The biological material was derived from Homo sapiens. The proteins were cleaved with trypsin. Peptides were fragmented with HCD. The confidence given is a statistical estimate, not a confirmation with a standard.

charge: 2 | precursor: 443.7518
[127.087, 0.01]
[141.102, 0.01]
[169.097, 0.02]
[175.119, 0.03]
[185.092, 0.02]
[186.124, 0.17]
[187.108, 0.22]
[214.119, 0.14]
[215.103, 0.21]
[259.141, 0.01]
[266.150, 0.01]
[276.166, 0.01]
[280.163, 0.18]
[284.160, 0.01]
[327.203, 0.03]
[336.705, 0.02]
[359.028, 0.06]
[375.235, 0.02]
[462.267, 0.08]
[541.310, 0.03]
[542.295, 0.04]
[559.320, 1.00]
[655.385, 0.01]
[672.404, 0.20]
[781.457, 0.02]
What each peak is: y1 = 175.119; internal-PS = 185.092; a2 = 187.108; b2 = 215.103; y2-NH3 = 259.141; internal-PSV-H2O = 266.150; y2 = 276.166; y5 2+ = 280.163; internal-PSV = 284.160; y6 2+ = 336.705; y3 = 375.235; y4 = 462.267; y5-H2O = 541.310; y5-NH3 = 542.295; y5 = 559.320; y6 = 672.404
Interpretation: N[+0.9840]VIPSVTR
Probability correct: 98%
Not ruled out: n/a
Mods: deamidation on N1; Formula: C38H67N11O13; Theoretical neutral mass: 885.4920 Da; Protein: Mitochondrial genome maintenance exonuclease 1 (MGME1, Q9BQP7); Residues: 128-135; Species: Homo sapiens; Order not fixed by the main ion series: N1-V2